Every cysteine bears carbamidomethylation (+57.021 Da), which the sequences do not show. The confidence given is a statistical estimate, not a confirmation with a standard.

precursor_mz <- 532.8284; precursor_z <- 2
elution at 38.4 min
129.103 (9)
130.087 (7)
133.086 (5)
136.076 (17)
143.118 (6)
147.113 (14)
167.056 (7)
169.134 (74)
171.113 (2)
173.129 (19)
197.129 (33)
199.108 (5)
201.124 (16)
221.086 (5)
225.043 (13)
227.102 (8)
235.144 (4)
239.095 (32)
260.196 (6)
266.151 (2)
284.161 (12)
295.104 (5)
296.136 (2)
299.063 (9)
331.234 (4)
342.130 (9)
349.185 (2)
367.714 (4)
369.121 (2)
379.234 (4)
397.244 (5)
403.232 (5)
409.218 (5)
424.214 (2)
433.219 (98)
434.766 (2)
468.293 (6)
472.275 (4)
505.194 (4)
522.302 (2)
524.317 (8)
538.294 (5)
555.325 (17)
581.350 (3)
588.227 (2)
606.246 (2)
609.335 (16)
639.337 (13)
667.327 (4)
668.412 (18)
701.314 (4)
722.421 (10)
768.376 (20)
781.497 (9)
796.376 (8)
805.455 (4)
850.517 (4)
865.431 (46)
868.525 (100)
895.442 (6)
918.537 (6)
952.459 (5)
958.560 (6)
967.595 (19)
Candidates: {"PVSLISHALK": "99%"}
Mods: none
Calculated mass: 1063.6390 Da
Bond coverage: 9 of 9
Measured neutral mass: 1063.642 Da
Assignments:
y1-H2O+: 129.10
y1-NH3+: 130.09
y1+: 147.11
a2+: 169.13
int SL-CO: 173.13
b2+: 197.13
int SL: 201.12
y2+: 260.20
b3-H2O+: 266.15
b3+: 284.16
int SHA: 296.14
y3+: 331.23
b7++: 367.71
b4-H2O+: 379.23
b4+: 397.24
b8++: 403.23
int ISHA: 409.22
y8++: 434.77
y4+: 468.29
precursor-NH3++: 524.32
y5-NH3+: 538.29
y5+: 555.33
y6+: 668.41
y7+: 781.50
b8+: 805.46
y8-H2O+: 850.52
y8+: 868.53
b9+: 918.54
y9+: 967.60

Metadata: The sample was obtained from Homo sapiens. These are HCD spectra.